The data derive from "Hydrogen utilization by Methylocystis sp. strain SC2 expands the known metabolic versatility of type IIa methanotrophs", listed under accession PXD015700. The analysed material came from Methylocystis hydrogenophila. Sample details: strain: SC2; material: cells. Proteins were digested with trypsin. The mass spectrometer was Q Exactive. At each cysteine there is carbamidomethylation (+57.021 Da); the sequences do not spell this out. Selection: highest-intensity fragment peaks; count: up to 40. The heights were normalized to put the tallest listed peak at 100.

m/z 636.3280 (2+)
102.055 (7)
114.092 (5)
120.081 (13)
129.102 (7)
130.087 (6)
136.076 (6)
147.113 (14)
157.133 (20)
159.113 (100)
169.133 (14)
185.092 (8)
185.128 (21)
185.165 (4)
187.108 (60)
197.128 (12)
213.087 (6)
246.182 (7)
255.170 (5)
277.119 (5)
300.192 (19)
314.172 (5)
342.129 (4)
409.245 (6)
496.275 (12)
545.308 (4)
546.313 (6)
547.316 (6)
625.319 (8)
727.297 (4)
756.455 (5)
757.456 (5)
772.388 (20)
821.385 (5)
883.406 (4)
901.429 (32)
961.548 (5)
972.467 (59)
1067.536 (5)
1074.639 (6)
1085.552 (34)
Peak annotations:
102.055  imm(E)
120.081  imm(F)
129.102  y1-H2O
130.087  y1-NH3
136.076  imm(Y)
147.113  y1
157.133  internal IA-CO
159.113  a2
185.128  internal IA
187.108  b2
246.182  y2
277.119  internal EF
300.192  b3
314.172  internal IAE
409.245  y3
496.275  y4
625.319  y5
772.388  y6
901.429  y7
972.467  y8
1067.536  y9-H2O
1085.552  y9
Peptide: SVIAEFESYVK (near certain)
Modified residues: none
Calculated monoisotopic mass: 1270.6445 Da
Precursor error: -2.4 ppm
Precursor neutral mass: 1270.641 Da
Order not fixed by the main ion series: S1-V2